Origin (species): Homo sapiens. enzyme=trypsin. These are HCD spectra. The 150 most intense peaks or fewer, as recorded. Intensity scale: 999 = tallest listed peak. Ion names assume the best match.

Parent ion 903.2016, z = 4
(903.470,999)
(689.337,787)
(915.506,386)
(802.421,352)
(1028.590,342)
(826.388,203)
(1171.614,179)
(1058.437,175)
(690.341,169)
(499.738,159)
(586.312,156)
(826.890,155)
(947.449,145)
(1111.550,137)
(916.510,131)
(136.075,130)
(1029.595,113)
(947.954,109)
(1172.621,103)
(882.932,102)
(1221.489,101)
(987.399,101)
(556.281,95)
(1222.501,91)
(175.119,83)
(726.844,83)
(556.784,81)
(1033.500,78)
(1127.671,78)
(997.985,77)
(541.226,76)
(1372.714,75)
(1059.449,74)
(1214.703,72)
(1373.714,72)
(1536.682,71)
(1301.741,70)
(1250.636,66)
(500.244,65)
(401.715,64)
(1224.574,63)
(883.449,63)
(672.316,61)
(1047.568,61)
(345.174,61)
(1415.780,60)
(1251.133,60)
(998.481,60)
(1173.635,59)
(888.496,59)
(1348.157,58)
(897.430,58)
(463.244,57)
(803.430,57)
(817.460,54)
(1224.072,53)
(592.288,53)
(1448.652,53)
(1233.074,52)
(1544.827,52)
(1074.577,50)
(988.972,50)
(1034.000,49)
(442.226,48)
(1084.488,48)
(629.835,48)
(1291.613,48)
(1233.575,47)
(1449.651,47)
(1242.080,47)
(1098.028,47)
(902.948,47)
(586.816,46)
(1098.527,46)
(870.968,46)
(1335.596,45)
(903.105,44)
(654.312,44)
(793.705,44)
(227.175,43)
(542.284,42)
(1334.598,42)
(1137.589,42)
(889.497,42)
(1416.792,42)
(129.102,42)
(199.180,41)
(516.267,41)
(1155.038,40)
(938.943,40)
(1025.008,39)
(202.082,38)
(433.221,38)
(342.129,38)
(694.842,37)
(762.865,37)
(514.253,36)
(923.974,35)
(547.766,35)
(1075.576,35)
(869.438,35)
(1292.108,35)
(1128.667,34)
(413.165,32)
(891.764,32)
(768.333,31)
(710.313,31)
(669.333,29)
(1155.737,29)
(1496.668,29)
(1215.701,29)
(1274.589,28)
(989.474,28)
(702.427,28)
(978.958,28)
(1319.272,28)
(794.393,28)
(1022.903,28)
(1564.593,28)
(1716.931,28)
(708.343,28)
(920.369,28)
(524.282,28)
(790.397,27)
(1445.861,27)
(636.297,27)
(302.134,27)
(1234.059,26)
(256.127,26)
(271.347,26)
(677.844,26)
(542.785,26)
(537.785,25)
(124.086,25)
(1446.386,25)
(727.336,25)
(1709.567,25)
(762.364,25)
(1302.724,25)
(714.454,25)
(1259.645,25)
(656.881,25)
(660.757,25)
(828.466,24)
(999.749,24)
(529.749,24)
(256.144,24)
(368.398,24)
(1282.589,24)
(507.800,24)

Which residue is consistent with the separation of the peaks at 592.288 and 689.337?
gap=97.049; residue=proline (P); residue mass=97.053

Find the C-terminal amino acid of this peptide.
R, that is, arginine.

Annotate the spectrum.
175.119 (y1) | 463.244 (y3) | 592.288 (y4) | 689.337 (y5) | 345.174 (y5^2+) | 802.421 (y6) | 401.715 (y6^2+) | 915.506 (y7) | 1028.590 (y8) | 1127.671 (y9) | 1214.703 (y10) | 1301.741 (y11) | 1415.780 (y12) | 1544.827 (y13) | 883.449 (b8) | 442.226 (b8^2+) | 499.738 (b9^2+) | 1111.550 (b10) | 556.281 (b10^2+) | 669.333 (b12^2+) | 726.844 (b13^2+) | 762.364 (b14^2+) | 826.388 (b15^2+) | 882.932 (b16^2+) | 947.449 (b17^2+) | 997.985 (b18^2+) | 1033.500 (b19^2+) | 1098.028 (b20^2+) | 1155.038 (b21^2+) | 1242.080 (b23^2+) | 1291.613 (b24^2+) | 1348.157 (b25^2+) | 672.316 (y5-NH3) | 433.221 (b8-H2O^2+) | 547.766 (b10-NH3^2+) | 938.943 (b17-NH3^2+) | 988.972 (b18-H2O^2+) | 1233.074 (b23-H2O^2+) | 1282.589 (b24-H2O^2+) | 199.180 (II-CO internal) | 202.082 (NS internal) | 227.175 (II internal) | 302.134 (ETA internal) | 342.129 (PED internal) | 413.165 (PEDA internal) | 541.226 (PEDAQ internal) | 654.312 (PEDAQL internal) | 500.244 (b9^2+ M+1) | 556.784 (b10^2+ M+1) | 690.341 (y5 M+1) | 762.865 (b14^2+ M+1) | 803.430 (y6 M+1) | 826.890 (b15^2+ M+1) | 916.510 (y7 M+1) | 947.954 (b17^2+ M+1) | 989.474 (b18-H2O^2+ M+1) | 998.481 (b18^2+ M+1) | 1029.595 (y8 M+1) | 1034.000 (b19^2+ M+1) | 1098.527 (b20^2+ M+1) | 1128.667 (y9 M+1) | 1215.701 (y10 M+1) | 1233.575 (b23-H2O^2+ M+1) | 1292.108 (b24^2+ M+1) | 1416.792 (y12 M+1)

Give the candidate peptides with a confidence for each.
KAM[Oxidation]KDGVHDIPEDAQLETAENSSVIIIPEC[Carbamidomethyl]KR
Estimated confidence: 0.99

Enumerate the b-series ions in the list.
b8, b9, b10, b12, b13, b14, b15, b16, b17, b18, b19, b20, b21, b23, b24 and b25.

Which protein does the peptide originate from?
Titin (TTN, Q8WZ42), residues 16779 to 16810.

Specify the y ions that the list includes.
y1, y3, y4, y5, y6, y7, y8, y9, y10, y11, y12 and y13.

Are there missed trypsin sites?
3 missed, following K1, K4 and K31.